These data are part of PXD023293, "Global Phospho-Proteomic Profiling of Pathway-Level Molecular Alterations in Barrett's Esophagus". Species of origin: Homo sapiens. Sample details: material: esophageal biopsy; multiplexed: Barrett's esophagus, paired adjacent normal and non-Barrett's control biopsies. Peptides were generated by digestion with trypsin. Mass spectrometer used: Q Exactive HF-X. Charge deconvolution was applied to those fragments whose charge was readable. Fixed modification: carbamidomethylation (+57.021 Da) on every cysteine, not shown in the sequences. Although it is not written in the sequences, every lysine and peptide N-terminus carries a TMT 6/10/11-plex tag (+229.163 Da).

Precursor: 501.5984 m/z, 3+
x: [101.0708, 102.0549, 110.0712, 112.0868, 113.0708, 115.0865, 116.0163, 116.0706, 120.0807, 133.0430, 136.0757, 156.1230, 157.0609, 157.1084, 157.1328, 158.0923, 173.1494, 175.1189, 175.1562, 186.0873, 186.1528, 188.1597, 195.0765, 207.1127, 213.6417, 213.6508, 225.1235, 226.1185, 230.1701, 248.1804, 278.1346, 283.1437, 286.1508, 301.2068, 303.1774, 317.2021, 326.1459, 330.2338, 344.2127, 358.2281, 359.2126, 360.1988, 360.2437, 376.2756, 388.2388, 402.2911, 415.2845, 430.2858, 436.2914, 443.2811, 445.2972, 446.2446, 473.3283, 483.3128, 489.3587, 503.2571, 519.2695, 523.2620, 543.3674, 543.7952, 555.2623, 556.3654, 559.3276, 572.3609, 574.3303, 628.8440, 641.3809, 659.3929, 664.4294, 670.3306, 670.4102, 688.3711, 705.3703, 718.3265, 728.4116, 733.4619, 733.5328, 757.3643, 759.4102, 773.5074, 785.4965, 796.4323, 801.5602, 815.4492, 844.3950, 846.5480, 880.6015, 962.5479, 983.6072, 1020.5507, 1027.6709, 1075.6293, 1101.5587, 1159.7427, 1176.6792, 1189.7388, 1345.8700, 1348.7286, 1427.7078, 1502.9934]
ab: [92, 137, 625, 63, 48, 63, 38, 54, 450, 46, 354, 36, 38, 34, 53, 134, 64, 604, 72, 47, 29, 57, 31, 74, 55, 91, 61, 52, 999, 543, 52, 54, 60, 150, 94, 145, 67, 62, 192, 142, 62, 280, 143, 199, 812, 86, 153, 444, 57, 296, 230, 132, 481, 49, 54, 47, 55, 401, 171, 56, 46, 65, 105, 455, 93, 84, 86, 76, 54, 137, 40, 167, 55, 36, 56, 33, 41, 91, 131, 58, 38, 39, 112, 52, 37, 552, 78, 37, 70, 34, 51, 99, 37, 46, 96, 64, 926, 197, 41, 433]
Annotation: 175.1189: y1, 303.1774: y2, 360.1988: y3, 523.2620: y4, 670.3306: y5, 757.3643: y6, 844.3950: y7, 317.2021: b1, 430.2858: b2, 572.3609: b4, 659.3929: b5, 157.1084: y1-H2O, 158.0923: y1-NH3, 286.1508: y2-NH3, 483.3128: b3-H2O, 641.3809: b5-H2O, 728.4116: b6-H2O, 815.4492: b7-H2O, 402.2911: a2, 473.3283: a3, 101.0708: Imm-Q, 112.0868: Imm-R-NH3, 120.0807: Imm-F, 136.0757: Imm-Y, 230.1701: whole tag
Candidate: SLAASSSFYGQR 0.99
Mods: only the fixed ones | Formula: C63[13C]4H104N17[15N]O21 | Calculated mass: 1501.7728 Da | Share of listed intensity explained: 38% | Bond coverage: 10 of 11 | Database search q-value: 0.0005 | Precursor neutral mass: 1501.773 Da | Stretches of unproven order: none